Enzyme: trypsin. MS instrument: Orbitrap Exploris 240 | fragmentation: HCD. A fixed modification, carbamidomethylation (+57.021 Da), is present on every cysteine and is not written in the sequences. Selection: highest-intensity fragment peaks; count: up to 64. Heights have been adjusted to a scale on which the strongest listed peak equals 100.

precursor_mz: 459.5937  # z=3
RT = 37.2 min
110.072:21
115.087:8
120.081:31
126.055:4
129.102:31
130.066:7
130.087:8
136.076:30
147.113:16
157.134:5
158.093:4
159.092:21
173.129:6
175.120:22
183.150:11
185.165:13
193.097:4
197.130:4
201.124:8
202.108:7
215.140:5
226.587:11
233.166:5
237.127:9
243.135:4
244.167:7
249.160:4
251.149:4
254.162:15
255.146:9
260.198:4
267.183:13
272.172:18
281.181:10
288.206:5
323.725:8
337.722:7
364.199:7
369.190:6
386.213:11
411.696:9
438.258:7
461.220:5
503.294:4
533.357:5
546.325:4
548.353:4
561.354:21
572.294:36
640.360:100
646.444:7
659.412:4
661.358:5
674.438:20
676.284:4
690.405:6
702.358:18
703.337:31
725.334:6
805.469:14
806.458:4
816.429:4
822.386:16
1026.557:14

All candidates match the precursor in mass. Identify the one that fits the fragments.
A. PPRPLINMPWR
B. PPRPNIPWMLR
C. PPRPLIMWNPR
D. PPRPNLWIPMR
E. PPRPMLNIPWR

Candidate C, PPRPLIMWNPR.

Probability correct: 99%
Interpreted peaks:
m/z 158.093: y1-NH3
m/z 159.092: imm W
m/z 175.120: y1
m/z 254.162: y2-H2O
m/z 255.146: y2-NH3
m/z 272.172: y2
m/z 281.181: b5^2
m/z 337.722: b6^2
m/z 369.190: y3-NH3
m/z 386.213: y3
m/z 533.357: a5
m/z 561.354: b5
m/z 572.294: y4
m/z 640.360: y10^2
m/z 646.444: a6
m/z 674.438: b6
m/z 703.337: y5
m/z 816.429: y6
m/z 1026.557: y8